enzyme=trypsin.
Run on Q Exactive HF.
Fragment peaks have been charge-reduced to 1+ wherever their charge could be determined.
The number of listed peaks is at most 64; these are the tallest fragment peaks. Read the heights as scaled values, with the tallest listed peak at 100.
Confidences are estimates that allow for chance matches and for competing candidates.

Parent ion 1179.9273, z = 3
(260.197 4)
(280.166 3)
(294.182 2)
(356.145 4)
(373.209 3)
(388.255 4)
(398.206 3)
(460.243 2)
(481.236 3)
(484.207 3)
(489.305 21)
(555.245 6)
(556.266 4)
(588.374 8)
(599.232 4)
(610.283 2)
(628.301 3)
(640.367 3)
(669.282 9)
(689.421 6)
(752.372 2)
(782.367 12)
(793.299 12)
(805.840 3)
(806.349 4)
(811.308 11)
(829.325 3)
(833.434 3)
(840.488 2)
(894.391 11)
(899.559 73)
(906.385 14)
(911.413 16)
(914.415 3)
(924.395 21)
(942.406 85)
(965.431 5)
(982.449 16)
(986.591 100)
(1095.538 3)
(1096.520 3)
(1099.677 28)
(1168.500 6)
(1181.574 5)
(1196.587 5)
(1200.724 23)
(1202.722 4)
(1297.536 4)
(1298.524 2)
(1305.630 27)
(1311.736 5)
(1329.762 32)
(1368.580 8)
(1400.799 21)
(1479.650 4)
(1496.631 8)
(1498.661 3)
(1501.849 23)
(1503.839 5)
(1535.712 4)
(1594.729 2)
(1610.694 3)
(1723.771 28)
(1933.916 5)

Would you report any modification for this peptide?
No, none.

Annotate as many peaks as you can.
260.197 [y2]; 388.255 [y3]; 489.305 [y4]; 588.374 [y5]; 689.421 [y6]; 899.559 [y8]; 986.591 [y9]; 1099.677 [y10]; 1200.724 [y11]; 1329.762 [y12]; 1400.799 [y13]; 1501.849 [y14]; 829.325 [b8]; 942.406 [b9]; 1168.500 [b11]; 1297.536 [b12]; 1368.580 [b13]; 1496.631 [b14]; 1610.694 [b15]; 1723.771 [b16]; 811.308 [b8-H2O]; 924.395 [b9-H2O]; 914.415 [a9]; 356.145 [PEE internal]; 484.207 [PVGDD internal]; 555.245 [PEEAQ internal]; 599.232 [PVGDDD internal]; 640.367 [PLTVTQ internal]; 669.282 [PEEAQN internal]

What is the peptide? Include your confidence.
{"EPVGDDDTLPEEAQNLEALTAETLSPLTVTQIK": 0.98}

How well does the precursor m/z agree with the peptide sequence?
By calculation the m/z is 1179.9280, which means an error of -0.6 ppm.

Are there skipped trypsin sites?
None present.